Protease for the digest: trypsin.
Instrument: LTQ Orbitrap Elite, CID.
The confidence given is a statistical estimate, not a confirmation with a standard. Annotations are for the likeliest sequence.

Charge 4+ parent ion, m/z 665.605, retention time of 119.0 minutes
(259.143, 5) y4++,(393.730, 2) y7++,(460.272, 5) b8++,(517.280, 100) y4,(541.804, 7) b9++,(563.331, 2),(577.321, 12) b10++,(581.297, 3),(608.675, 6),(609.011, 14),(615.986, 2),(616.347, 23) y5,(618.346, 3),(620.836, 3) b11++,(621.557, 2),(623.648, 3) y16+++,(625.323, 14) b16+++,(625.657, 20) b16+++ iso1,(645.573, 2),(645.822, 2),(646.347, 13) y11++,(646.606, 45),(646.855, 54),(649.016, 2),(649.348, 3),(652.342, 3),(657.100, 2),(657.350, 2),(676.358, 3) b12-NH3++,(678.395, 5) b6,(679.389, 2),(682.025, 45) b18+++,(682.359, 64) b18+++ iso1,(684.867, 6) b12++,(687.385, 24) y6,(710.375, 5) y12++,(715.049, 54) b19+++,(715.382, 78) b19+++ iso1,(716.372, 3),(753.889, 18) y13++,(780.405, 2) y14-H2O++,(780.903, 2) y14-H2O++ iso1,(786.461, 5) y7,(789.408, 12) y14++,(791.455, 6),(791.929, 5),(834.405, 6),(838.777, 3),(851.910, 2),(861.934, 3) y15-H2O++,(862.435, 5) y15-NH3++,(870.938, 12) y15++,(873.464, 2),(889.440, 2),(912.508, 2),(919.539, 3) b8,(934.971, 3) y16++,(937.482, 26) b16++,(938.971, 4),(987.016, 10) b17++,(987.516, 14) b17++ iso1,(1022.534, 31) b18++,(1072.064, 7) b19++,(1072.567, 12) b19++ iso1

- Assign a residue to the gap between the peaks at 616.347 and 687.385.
  A gap of 71.038 fits alanine (A), residue mass 71.037.

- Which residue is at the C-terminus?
  The residue is lysine (K).

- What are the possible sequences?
  TLHNLVIQYASQGRYEVAVPLC[Carbamidomethyl]K
Reliability: very strong
Could also be: none in contention

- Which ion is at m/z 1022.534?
  The peak at m/z 1022.534 comes from b18++, that is, the first 18 residues (TLHNLVIQYASQGRYEVA), charge 2+.

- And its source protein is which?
  Kinesin light chain 2 (Klc2, O88448), residues 199 to 221; the same sequence is also encoded elsewhere (other genes: 1).

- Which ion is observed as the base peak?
  At m/z 517.280: y4, corresponding to the last 4 residues (PLCK), charge 1+.

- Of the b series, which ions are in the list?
  b6, b8, b9, b10, b11, b12, b16, b17, b18 and b19.